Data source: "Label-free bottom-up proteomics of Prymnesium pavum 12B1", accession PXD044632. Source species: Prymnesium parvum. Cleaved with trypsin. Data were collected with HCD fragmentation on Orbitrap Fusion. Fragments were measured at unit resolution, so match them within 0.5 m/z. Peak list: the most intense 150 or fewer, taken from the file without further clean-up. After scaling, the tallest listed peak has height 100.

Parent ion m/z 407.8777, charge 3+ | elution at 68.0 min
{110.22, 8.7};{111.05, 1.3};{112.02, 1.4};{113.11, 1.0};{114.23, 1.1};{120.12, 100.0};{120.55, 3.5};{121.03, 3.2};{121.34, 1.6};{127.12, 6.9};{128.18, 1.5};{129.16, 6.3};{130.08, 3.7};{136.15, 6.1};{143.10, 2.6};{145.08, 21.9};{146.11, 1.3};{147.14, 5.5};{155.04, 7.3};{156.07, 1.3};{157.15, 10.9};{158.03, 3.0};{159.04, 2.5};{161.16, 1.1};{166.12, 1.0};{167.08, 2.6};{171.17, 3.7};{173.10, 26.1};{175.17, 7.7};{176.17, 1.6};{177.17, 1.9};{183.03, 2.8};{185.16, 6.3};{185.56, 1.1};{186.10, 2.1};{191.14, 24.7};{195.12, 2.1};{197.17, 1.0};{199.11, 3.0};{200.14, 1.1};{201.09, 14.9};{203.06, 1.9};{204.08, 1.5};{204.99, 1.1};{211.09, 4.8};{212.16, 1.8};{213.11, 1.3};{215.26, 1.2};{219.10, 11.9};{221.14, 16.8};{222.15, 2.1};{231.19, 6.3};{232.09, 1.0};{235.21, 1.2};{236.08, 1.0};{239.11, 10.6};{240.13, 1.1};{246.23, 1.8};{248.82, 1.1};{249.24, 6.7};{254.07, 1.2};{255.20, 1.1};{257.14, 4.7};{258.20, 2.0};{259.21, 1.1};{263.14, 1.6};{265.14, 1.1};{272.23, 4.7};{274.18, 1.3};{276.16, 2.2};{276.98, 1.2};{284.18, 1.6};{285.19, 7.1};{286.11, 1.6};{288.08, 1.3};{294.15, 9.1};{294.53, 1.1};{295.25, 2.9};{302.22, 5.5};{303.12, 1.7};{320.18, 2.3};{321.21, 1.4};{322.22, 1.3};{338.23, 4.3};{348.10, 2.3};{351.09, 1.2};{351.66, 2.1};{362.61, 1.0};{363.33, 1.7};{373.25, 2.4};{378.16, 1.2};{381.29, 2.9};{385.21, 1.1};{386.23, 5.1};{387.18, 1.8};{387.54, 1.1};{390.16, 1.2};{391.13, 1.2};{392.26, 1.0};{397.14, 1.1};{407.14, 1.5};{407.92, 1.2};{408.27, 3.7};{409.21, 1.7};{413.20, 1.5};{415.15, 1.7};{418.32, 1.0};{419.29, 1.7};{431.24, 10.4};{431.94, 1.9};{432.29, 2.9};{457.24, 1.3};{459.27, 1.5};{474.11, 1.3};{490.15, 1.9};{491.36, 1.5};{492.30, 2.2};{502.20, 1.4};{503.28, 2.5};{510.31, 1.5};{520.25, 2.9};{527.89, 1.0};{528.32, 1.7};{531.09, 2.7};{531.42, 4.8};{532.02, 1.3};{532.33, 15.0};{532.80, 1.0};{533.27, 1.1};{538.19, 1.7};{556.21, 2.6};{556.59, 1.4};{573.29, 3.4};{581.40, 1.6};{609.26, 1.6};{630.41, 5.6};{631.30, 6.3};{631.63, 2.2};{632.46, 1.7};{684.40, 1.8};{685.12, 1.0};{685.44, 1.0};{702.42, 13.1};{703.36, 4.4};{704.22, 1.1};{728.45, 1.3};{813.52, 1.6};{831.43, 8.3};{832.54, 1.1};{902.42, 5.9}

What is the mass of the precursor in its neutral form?
From (m/z − 1.00728) × 3 we get 1220.611 Da.

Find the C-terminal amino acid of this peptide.
It is lysine (K).

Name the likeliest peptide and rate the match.
ATFAEAVTHFK
ID confidence: 99%

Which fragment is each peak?
110.22 = imm. H; 120.12 = imm. F; 145.08 = a2; 147.14 = y1; 155.04 = b2-H2O; 173.10 = b2; 276.16 = y2-H2O; 294.15 = y2; 320.18 = b3; 351.66 = y6++; 431.24 = y3; 520.25 = b5; 532.33 = y4; 573.29 = b6-H2O; 631.30 = y5; 702.42 = y6; 703.36 = y6 isotope; 831.43 = y7; 832.54 = y7 isotope; 902.42 = y8

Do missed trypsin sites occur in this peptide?
Count: 0.

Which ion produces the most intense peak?
m/z 120.12 is assigned as imm. F, that is, the immonium ion of phenylalanine.

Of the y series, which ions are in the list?
y1, y2, y3, y4, y5, y6, y7 and y8.